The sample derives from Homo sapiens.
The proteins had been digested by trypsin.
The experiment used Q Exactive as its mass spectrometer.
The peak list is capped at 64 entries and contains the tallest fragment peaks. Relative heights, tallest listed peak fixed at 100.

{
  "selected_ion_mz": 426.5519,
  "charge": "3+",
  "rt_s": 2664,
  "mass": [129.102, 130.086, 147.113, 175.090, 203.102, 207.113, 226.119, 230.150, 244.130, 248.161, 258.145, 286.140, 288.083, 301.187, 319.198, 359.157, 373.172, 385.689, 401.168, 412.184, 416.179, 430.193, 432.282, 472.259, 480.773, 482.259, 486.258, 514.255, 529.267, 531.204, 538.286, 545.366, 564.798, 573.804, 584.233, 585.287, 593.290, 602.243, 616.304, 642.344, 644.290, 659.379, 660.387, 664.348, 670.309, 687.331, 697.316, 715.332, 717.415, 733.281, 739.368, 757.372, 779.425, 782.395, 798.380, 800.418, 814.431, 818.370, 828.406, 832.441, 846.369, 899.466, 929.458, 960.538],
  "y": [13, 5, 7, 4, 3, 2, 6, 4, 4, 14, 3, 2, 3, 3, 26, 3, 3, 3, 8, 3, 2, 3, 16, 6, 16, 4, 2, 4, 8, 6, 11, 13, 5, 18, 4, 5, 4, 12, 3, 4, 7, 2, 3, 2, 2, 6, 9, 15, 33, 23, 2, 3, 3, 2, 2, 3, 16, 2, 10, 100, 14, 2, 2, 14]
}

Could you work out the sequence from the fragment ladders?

Precursor (3+) at m/z 426.5519: neutral mass 1276.634 Da.

y series, reading in from the C-terminus, initial value water plus a proton (19.018):
y1 147.113: +128.095 = K
y2 248.161: +101.048 = T
y3 319.198: +71.037 = A
y4 432.282: +113.084 = L/I
y5 545.366: +113.084 = L/I
y6 660.387: +115.021 = D
y7 717.415: +57.028 = G
y8 832.441: +115.026 = D
y9 960.538: +128.097 = K
The last y ion falls 317.10 short of MH+, which corresponds to a gap (could be M + W, in either order)

b ions read from the N-terminal end; the starting point is a proton (1.007):
b? 733.281: +732.274 = a stretch of undetermined residues
b? 846.369: +113.088 = L/I

Sequence with mass gaps: <gap 317.10>KDGDLLATK. Read L as L or I.

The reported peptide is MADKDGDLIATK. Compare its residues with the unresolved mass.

317.10 Da is MAD, whose residues add up to 317.105.
The whole peptide comes to 1276.633 Da, against 1276.634 measured.

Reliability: almost certain, 99%
Annotated peaks:
832.441 → y8
717.415 → y7
319.198 → y3
733.281 → b7
573.804 → y11++
432.282 → y4
814.431 → y8-H2O
480.773 → y9++
846.369 → b8
248.161 → y2
960.538 → y9
545.366 → y5
129.102 → y1-H2O
538.286 → y10++
401.168 → internal DGDL
147.113 → y1
472.259 → y9-NH3++
564.798 → y11-H2O++
130.086 → y1-NH3
175.090 → a2
230.150 → y2-H2O
244.130 → internal DK
430.193 → internal ADKD
288.083 → internal DGD
660.387 → y6
301.187 → y3-H2O
359.157 → internal DKD
286.140 → internal GDL
818.370 → a8
416.179 → internal DKDG